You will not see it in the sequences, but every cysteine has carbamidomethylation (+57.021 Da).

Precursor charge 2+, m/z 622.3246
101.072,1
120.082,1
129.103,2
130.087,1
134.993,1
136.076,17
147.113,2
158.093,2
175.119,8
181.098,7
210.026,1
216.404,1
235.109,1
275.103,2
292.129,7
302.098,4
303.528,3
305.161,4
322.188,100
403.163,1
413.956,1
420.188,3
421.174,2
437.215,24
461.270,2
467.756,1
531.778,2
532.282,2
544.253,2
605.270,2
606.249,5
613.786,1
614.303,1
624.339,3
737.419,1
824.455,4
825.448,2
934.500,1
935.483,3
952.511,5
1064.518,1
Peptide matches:
  YQQSLYSQVK (0.90)
Chemical formula: C56H86N14O18 | Backbone bonds with an ion: 6 of 9 | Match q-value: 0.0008 | Neutral mass: 1242.635 Da | Residues whose order the peaks leave open: Y1-Q2, S7-V9
Assigned peaks: 101.07: imm(Q), 129.10: y1-H2O, 130.09: y1-NH3, 136.08: imm(Y), 147.11: y1, 275.10: b2-NH3, 292.13: b2, 403.16: b3-NH3, 420.19: b3, 461.27: y4, 467.76: y8-H2O^2+, 531.78: y9-H2O^2+, 532.28: y9-H2O^2+ iso1, 624.34: y5, 737.42: y6, 824.46: y7, 934.50: y8-H2O, 935.48: y8-NH3, 952.51: y8

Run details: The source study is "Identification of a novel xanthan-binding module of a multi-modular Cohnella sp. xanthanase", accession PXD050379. The sample derives from Cohnella sp. A xanthan-degrading Cohnella sp. isolate from spoiled food thickener was grown on LB, glucose mineral medium or xanthan mineral medium. Culture supernatant secretomes (three biological replicates per medium) were compared by label-free proteomics to find xanthan-induced enzymes, leading to the xanthanase CspXan9 and its novel CBM66 xanthan-binding module. Conditions of this sample: strain: 56 VKM B-36720; genome: JAZDQE000000000; material: culture supernatant (secretome); extract: in-gel tryptic digest. Proteins were cut into peptides with trypsin. Note that the data were acquired on Q Exactive HF with HCD fragmentation.